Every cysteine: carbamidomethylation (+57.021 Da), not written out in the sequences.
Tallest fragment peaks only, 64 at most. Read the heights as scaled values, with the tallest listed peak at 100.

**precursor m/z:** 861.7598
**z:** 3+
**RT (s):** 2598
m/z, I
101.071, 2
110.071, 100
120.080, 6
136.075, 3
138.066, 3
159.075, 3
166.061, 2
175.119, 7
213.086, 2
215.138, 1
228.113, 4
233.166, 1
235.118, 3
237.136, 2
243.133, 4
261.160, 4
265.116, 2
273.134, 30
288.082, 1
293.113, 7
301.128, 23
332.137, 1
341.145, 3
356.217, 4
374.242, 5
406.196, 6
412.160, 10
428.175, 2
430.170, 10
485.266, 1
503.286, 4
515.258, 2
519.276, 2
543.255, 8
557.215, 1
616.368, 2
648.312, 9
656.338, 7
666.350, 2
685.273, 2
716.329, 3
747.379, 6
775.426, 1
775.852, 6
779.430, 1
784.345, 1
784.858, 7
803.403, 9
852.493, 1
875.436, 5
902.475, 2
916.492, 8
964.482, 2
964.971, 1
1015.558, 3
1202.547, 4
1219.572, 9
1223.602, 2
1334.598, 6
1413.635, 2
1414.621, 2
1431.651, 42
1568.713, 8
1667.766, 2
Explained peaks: {"immonium Q": 101.071, "immonium H": 110.071, "immonium F": 120.080, "immonium Y": 136.075, "y1+": 175.119, "internal-PD": 213.086, "internal-EI-CO": 215.138, "internal-IF-CO": 233.166, "internal-HP": 235.118, "internal-VH": 237.136, "internal-EI": 243.133, "internal-IF": 261.160, "internal-YE-CO": 265.116, "a2+": 273.134, "internal-YE": 293.113, "b2+": 301.128, "internal-PDQ": 341.145, "internal-EII": 356.217, "internal-IIF": 374.242, "internal-YEI": 406.196, "b3-H2O+": 412.160, "internal-PDQS": 428.175, "b3+": 430.170, "internal-EIIF": 503.286, "a4+": 515.258, "internal-YEII": 519.276, "b4+": 543.255, "internal-PDQSE": 557.215, "y6+": 648.312, "b5+": 656.338, "internal-PDQSEQ": 685.273, "y13++": 716.329, "y7+": 747.379, "y14-H2O++": 775.852, "y14++": 784.858, "b6+": 803.403, "y8+": 875.436, "b7+": 916.492, "b8+": 1015.558, "y11-NH3+": 1202.547, "y11+": 1219.572, "y21++": 1223.602, "y12+": 1334.598, "y13-H2O+": 1413.635, "y13-NH3+": 1414.621, "y13+": 1431.651, "y14+": 1568.713, "y15+": 1667.766}
Best match: HYEIIFLVHPDQSEQVGGMVER - confident
Molecular formula: C115H175N31O35S; Calculated mass: 2582.2588 Da; Explained intensity: 93%; Backbone bonds with an ion: 15 of 21; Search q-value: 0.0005; Order not fixed by the main ion series: Q12-E14, G17-E21

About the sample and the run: Protease used: trypsin. Which instrument and fragmentation? LTQ Orbitrap Velos and HCD.